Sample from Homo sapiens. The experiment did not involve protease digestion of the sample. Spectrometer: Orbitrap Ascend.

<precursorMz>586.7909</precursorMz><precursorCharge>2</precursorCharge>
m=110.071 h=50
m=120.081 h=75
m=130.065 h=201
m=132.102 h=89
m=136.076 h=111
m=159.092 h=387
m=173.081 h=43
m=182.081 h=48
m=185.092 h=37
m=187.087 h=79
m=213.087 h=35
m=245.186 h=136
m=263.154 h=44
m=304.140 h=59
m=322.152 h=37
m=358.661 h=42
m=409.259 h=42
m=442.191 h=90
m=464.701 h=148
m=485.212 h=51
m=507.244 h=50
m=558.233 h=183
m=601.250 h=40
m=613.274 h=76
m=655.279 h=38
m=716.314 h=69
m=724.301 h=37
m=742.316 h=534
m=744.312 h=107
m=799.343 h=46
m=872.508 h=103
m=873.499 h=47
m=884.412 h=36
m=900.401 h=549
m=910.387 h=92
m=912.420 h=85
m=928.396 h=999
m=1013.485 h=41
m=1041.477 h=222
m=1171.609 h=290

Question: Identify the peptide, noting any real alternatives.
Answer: SPHYQEWIL (confidence 99%)

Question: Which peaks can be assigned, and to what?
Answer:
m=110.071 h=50 [imm H]
m=120.081 h=75 [none]
m=130.065 h=201 [none]
m=132.102 h=89 [y1]
m=136.076 h=111 [imm Y]
m=159.092 h=387 [imm W]
m=173.081 h=43 [none]
m=182.081 h=48 [none]
m=185.092 h=37 [b2]
m=187.087 h=79 [none]
m=213.087 h=35 [none]
m=245.186 h=136 [y2]
m=263.154 h=44 [none]
m=304.140 h=59 [b3-H2O]
m=322.152 h=37 [b3]
m=358.661 h=42 [none]
m=409.259 h=42 [none]
m=442.191 h=90 [none]
m=464.701 h=148 [b7(2+)]
m=485.212 h=51 [b4]
m=507.244 h=50 [none]
m=558.233 h=183 [int. HYQE]
m=601.250 h=40 [none]
m=613.274 h=76 [b5]
m=655.279 h=38 [int. PHYQE]
m=716.314 h=69 [none]
m=724.301 h=37 [b6-H2O]
m=742.316 h=534 [b6]
m=744.312 h=107 [none]
m=799.343 h=46 [none]
m=872.508 h=103 [none]
m=873.499 h=47 [none]
m=884.412 h=36 [none]
m=900.401 h=549 [a7]
m=910.387 h=92 [b7-H2O]
m=912.420 h=85 [none]
m=928.396 h=999 [b7]
m=1013.485 h=41 [a8]
m=1041.477 h=222 [b8]
m=1171.609 h=290 [none]

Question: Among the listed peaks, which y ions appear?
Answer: y1 and y2.

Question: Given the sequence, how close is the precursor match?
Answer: The error is +0.9 ppm, given a calculated m/z of 586.7904.

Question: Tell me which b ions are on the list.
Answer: b2, b3, b4, b5, b6, b7 and b8.

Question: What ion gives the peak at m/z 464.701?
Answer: At m/z 464.701 the ion is b7(2+), which denotes the first 7 residues (SPHYQEW), charge 2+.